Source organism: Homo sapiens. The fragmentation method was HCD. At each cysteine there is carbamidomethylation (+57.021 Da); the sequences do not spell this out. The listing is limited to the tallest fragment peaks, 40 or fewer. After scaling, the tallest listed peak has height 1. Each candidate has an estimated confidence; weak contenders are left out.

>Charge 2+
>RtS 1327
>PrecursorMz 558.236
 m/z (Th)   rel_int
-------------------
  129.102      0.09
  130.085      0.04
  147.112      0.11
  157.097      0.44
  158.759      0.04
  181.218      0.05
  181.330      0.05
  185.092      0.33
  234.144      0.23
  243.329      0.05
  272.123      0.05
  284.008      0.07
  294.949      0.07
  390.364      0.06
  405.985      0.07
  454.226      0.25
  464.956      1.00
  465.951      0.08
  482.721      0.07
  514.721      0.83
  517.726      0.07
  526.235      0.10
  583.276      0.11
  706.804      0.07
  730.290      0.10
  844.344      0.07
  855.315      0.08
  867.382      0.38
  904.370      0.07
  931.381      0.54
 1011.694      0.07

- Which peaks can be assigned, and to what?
  514.72 is y9(2+) | 931.38 is y8 | 157.10 is a2 | 867.38 is y8-CH4SO | 185.09 is b2 | 454.23 is y4 | 234.14 is y2 | 583.28 is y5 | 147.11 is y1 | 526.24 is parent-CH4SO(2+) | 129.10 is y1-H2O | 844.34 is y7 | 482.72 is y9-CH4SO(2+) | 272.12 is b3 | 130.09 is y1-NH3

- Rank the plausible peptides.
  SPSNM(ox)EGYSK
Estimated confidence: near certain

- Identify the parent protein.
  Coxsackievirus and adenovirus receptor (CXADR, P78310), residues 306 to 315.

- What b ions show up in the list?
  b2 and b3.